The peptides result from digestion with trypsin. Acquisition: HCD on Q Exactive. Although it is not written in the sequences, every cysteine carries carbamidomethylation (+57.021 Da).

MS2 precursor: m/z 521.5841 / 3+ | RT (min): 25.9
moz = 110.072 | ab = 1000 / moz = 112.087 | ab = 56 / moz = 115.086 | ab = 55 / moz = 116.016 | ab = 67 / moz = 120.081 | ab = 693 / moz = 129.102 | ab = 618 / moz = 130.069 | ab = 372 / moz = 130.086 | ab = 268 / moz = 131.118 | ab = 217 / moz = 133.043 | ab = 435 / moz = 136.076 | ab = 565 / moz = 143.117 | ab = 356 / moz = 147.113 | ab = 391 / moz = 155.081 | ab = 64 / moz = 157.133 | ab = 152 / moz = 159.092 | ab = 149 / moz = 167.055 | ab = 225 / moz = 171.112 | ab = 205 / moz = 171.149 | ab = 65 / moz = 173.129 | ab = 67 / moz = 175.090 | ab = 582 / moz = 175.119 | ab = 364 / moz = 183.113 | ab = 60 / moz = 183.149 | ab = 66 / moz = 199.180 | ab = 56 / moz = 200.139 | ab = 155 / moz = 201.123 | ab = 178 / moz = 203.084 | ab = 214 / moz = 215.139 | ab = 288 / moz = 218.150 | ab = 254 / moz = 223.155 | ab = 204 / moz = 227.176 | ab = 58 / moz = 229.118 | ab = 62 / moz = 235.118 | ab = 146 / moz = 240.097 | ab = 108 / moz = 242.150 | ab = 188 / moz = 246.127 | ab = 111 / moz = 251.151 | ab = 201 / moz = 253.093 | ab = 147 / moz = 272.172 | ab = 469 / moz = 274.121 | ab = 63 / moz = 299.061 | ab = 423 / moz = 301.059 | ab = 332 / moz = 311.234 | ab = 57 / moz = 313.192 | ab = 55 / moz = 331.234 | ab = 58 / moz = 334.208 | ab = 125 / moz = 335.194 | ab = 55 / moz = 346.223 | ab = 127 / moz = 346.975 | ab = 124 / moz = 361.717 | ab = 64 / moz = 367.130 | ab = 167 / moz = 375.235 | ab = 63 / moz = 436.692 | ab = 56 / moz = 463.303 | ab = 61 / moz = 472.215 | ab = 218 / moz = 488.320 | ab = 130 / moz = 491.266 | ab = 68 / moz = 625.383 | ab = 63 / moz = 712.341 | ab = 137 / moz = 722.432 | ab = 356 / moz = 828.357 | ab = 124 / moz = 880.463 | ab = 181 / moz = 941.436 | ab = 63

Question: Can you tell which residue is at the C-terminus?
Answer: That is lysine (K).

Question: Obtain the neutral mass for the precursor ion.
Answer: Applying (m/z − 1.00728) × 3 yields 1561.730 Da.

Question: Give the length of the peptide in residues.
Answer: It contains 13 residues.

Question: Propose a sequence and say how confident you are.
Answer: MAVEDHFELCLAK (confident)

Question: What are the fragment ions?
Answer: 110.072 immonium H; 120.081 immonium F; 129.102 y1-H2O; 130.086 y1-NH3; 133.043 immonium C(cam); 147.113 y1; 175.090 a2; 200.139 y2-H2O; 201.123 y2-NH3; 203.084 b2; 218.150 y2; 331.234 y3; 491.266 y4; 880.463 y7

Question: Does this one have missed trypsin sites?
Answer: None were missed.

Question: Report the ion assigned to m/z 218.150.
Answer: Ion: y2. m/z: 218.150. Corresponds to the last 2 residues (AK), charge 1+.